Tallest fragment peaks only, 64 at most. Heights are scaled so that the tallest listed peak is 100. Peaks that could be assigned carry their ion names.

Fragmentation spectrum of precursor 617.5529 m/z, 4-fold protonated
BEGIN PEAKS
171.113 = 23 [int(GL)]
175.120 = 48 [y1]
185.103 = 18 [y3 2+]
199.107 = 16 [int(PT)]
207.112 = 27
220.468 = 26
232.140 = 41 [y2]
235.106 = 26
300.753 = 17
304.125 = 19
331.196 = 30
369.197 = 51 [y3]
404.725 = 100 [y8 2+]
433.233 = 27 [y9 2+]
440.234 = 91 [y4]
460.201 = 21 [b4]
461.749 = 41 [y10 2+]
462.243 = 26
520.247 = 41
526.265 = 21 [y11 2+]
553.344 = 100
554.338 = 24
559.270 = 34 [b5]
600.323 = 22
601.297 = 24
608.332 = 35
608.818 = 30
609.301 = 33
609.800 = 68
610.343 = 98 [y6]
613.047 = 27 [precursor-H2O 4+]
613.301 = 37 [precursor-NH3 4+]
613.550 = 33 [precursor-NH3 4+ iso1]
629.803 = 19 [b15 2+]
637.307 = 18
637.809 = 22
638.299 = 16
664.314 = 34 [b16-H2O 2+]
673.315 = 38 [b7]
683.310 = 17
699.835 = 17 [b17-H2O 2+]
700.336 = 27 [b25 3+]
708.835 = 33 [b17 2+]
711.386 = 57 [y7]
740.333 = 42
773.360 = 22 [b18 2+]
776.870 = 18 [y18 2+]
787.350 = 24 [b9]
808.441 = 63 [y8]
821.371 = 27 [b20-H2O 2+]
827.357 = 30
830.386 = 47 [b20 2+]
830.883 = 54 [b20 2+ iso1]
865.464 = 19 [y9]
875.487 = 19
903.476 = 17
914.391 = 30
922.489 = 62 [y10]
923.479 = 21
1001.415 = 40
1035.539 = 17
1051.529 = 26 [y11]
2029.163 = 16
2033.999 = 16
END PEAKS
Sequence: KDTDVGGGGKGTGGASAEGGPTGLAHGR
Probability correct: 99%
PTMs: none; Theoretical neutral mass: 2466.1847 Da; Precursor mass error: -0.9 ppm; Share of listed intensity explained: 60%; Cleavages seen: 16 of 27; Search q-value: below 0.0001; Precursor neutral mass: 2466.182 Da; Order not fixed by the main ion series: K1-D4, G11-A15, S16-A17, G23-L24
Probable co-eluting peptide: FSSSSGYGGGSSR (2+, m/z 618.27): 235.106 -> b2 | 520.247 -> y6 | 683.310 -> y7 | 740.333 -> y8 | 827.357 -> y9 | 914.391 -> y10

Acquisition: The sample was obtained from Homo sapiens. The proteins had been digested by trypsin. Acquisition: HCD on Q Exactive HF-X.